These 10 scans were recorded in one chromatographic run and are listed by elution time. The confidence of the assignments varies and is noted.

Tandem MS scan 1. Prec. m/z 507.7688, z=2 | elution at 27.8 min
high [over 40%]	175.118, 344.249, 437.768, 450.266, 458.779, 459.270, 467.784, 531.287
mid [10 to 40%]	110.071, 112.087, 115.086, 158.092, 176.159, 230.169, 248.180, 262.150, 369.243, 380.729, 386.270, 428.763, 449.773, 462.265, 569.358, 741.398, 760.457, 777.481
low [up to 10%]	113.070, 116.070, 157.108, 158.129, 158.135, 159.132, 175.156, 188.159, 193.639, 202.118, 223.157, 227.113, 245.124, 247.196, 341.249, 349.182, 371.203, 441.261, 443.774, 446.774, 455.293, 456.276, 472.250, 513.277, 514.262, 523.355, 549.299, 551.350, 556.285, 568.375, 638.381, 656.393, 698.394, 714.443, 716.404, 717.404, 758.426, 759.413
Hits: not identified

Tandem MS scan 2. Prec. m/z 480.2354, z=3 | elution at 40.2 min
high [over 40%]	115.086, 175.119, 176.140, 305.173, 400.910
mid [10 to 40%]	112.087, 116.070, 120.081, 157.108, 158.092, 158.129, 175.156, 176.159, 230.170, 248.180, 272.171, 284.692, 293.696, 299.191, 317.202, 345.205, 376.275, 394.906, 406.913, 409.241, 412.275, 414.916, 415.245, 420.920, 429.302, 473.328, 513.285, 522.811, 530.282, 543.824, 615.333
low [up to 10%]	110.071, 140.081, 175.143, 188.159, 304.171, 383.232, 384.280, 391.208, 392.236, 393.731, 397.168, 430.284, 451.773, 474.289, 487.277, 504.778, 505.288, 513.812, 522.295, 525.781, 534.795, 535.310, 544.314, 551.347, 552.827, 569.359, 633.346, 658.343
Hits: unknown

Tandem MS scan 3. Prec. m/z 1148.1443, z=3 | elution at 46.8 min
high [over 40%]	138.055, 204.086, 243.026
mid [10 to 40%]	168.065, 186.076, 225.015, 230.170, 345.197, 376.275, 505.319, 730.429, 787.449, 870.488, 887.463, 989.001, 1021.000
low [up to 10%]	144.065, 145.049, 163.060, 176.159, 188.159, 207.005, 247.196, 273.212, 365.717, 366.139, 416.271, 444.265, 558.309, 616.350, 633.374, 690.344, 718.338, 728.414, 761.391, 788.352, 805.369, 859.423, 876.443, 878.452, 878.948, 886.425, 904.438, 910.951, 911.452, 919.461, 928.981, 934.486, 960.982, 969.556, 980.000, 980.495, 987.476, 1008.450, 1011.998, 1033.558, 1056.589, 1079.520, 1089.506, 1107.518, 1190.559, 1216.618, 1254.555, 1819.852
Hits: no peptide assigned

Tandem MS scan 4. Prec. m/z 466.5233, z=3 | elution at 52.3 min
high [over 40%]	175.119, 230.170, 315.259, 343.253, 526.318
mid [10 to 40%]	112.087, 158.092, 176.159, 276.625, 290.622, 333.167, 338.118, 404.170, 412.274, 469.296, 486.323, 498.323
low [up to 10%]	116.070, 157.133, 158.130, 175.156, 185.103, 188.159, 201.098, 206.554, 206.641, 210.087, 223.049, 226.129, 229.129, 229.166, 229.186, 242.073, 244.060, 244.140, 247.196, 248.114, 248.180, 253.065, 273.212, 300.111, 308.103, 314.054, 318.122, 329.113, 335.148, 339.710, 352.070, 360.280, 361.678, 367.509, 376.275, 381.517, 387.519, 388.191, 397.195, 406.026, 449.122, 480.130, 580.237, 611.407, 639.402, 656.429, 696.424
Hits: not identified

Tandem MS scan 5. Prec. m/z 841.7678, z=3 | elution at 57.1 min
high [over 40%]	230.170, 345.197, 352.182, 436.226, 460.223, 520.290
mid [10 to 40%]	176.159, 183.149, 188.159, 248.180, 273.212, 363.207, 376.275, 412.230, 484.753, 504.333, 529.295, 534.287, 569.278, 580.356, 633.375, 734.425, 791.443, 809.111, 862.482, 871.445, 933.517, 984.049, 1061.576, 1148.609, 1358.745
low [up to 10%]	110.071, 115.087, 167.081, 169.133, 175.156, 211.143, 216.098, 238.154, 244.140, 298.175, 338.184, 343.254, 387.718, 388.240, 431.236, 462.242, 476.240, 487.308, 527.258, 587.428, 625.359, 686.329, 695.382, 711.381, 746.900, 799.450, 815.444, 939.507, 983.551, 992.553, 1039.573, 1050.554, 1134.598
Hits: not identified

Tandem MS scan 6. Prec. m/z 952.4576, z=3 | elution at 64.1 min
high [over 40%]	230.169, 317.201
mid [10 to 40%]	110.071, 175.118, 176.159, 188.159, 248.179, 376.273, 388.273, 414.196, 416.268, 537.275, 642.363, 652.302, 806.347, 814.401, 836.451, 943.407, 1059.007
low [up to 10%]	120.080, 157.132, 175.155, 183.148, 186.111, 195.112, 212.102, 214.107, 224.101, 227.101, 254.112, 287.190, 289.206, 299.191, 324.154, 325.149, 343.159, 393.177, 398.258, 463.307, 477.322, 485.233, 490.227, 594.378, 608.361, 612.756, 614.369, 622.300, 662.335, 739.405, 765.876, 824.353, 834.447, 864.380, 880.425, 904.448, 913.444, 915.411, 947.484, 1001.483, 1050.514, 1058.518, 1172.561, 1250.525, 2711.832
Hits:
1) (+229.16)-SVPEPPPES(+79.97)PGQPNLRPDDSAFGR (0.90)
Mods: a TMT 6/10/11-plex tag on the N-terminus and phosphorylation on S9; Intensity explained: 45%; Order not shown by the fragments: P3-E4, P5-R16, P17-D18, S20-G23
Matched peaks:
imm F: 120.080
y(1)+: 175.118
tag ion: 230.169
a(1)+: 289.206
b(1)+: 317.201
internal PEP: 324.154
a(2)+: 388.273
b(2)-H2O+: 398.258
b(2)+: 416.268
y(5)+: 537.275
a(4)+: 614.369
b(4)+: 642.363
y(6)+: 652.302
y(8)+: 864.380
y(20)-H3PO4++: 1058.518

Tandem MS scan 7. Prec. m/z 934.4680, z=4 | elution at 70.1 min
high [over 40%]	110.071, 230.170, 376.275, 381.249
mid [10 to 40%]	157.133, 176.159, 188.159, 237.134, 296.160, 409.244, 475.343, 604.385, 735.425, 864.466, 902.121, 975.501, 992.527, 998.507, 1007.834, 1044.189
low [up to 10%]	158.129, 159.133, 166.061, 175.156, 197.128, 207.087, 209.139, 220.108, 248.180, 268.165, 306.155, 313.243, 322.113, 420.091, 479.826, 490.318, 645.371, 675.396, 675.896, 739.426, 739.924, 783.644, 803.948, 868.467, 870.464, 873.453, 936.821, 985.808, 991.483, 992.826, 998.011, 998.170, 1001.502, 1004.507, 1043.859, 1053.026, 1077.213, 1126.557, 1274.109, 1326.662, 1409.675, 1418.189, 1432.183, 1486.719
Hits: no peptide assigned

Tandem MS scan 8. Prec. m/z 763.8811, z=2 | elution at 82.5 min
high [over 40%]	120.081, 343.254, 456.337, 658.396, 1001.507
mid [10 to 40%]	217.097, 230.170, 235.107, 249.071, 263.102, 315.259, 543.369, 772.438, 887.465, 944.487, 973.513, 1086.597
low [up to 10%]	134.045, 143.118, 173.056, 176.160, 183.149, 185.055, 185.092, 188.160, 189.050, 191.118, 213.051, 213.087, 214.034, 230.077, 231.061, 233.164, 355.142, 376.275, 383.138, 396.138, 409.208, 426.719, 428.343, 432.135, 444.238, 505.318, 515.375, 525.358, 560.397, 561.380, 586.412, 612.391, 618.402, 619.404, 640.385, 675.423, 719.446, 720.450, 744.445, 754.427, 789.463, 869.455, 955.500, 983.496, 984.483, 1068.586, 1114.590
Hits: no reliable match

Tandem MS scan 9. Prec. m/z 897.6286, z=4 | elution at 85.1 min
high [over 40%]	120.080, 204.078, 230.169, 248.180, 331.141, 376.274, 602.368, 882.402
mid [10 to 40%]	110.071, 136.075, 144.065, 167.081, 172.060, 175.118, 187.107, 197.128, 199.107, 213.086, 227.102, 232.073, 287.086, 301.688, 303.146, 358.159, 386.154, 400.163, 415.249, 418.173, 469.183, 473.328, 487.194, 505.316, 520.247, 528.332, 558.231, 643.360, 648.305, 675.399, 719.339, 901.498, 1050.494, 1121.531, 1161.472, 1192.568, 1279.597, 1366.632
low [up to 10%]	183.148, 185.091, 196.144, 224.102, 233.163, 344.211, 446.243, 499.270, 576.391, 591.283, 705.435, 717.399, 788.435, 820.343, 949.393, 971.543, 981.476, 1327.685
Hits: no peptide assigned

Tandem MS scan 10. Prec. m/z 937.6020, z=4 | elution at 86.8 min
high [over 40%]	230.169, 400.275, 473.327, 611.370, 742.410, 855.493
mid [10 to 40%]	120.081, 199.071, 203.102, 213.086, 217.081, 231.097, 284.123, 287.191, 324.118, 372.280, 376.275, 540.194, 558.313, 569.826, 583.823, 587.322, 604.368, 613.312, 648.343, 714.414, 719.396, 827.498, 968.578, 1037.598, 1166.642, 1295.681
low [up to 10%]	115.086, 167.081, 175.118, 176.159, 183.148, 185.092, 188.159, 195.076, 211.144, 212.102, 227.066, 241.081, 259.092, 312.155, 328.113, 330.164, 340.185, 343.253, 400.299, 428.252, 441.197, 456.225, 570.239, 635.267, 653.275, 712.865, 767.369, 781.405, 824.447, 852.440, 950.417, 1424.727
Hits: no confident match

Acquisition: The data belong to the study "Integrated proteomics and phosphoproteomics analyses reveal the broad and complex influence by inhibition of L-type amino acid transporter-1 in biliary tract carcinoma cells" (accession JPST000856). This one is from Homo sapiens. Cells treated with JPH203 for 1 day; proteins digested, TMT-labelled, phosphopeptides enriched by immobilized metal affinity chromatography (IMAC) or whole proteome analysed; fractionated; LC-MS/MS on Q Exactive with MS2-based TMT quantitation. Recorded for this sample: strain: KKU-213; material: biliary tract cancer cells; extract: IMAC phosphopeptide enrichment. The protein sample was treated with trypsin for digestion. Instrument: Q Exactive.